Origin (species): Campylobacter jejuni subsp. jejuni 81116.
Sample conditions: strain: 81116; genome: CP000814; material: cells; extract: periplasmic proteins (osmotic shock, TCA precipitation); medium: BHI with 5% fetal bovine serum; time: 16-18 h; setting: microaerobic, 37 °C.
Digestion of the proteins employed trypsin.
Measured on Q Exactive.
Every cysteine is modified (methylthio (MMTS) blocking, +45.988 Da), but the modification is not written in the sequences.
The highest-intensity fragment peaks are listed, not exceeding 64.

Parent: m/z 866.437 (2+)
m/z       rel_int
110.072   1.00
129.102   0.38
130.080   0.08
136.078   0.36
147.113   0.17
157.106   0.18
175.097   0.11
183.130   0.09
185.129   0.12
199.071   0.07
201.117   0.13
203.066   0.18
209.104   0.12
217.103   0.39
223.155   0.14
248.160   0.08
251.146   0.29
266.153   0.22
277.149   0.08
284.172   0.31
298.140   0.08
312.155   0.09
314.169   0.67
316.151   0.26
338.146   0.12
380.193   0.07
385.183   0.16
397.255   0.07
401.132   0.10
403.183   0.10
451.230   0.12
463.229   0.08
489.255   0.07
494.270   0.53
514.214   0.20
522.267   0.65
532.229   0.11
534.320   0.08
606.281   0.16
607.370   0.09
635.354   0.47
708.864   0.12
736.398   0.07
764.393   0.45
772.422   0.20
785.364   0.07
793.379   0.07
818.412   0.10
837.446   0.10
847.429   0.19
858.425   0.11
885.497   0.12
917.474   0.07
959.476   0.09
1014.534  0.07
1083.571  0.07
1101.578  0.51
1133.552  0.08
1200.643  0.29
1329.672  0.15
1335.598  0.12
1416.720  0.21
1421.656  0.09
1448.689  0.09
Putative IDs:
* SDISEVSELHTHIHK: 99%
Modifications: none
Molecular formula: C74H118N22O26
Explained intensity: 46%
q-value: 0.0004
Measured neutral mass: 1730.859 Da
Ions assigned: 110.07 is immonium H | 129.10 is y1-H2O | 147.11 is y1 | 203.07 is b2 | 284.17 is y2 | 298.14 is b3-H2O | 316.15 is b3 | 380.19 is ELH internal | 397.26 is y3 | 403.18 is b4 | 489.26 is LHTH internal | 514.21 is b5-H2O | 532.23 is b5 | 534.32 is y4 | 635.35 is y5 | 708.86 is y12 2+ | 772.42 is y6 | 793.38 is b14 2+ | 885.50 is y7 | 1014.53 is y8 | 1083.57 is y9-H2O | 1101.58 is y9 | 1200.64 is y10 | 1329.67 is y11 | 1335.60 is b12 | 1416.72 is y12 | 1448.69 is b13